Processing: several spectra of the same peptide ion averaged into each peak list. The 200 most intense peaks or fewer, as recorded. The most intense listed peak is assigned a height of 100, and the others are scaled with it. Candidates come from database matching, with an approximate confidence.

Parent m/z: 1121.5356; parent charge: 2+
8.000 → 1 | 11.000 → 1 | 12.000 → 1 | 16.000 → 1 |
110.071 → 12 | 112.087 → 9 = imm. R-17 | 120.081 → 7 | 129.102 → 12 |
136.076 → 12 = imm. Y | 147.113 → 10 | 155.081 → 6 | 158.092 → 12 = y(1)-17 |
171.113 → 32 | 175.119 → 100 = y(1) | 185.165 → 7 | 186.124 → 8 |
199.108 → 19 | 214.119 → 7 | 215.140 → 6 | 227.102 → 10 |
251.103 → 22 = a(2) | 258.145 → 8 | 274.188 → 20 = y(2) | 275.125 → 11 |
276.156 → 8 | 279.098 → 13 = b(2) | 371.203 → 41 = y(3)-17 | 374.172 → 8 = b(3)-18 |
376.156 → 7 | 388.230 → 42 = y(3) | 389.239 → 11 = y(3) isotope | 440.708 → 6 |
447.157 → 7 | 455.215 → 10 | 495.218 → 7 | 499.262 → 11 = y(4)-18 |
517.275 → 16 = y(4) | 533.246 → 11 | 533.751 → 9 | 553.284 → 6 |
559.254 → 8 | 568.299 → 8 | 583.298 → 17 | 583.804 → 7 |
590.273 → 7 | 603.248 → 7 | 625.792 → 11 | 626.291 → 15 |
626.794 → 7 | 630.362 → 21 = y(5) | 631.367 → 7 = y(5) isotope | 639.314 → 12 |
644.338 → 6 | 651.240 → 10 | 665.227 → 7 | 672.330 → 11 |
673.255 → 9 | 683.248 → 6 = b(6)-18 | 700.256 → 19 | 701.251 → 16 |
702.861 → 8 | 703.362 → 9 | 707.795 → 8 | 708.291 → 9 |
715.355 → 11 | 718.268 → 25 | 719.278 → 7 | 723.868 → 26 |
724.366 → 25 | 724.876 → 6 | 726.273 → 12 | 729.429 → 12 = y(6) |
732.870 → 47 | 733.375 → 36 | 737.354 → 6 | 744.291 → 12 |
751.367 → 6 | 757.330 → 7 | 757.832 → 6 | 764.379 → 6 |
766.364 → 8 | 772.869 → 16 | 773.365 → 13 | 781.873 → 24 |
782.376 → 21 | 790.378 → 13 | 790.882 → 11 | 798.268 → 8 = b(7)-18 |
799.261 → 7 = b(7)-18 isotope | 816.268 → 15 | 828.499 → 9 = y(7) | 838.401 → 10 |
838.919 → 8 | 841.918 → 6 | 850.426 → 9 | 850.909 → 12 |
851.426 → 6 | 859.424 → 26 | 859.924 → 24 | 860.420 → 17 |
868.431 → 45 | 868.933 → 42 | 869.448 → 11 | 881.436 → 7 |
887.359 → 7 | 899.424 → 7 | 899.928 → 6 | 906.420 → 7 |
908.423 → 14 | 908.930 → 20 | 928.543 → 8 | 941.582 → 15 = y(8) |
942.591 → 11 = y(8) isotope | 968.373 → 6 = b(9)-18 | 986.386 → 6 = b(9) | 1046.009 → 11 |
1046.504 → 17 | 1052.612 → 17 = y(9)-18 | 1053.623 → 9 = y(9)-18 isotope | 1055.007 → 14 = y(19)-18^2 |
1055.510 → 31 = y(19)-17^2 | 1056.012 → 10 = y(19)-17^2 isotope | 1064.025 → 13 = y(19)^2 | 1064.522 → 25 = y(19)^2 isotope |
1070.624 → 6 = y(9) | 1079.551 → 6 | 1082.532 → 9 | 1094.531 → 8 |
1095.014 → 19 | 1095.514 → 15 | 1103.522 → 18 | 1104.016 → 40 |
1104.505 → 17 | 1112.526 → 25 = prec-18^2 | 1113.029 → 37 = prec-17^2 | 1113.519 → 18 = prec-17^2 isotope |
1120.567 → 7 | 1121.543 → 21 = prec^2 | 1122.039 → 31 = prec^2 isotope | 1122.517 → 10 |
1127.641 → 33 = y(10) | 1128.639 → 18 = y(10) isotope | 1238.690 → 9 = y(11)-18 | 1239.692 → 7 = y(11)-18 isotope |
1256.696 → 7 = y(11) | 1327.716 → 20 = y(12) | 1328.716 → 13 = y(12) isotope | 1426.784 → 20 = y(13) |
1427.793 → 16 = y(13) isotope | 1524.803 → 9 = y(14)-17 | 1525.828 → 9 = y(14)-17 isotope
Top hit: DYLDGVDVAEGELVVLENVR plus a potassium ion in place of a proton (+37.956 Da), site not determined (99%)
Taxon: Escherichia coli

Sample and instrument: organism=Escherichia coli. Acquired with HCD fragmentation.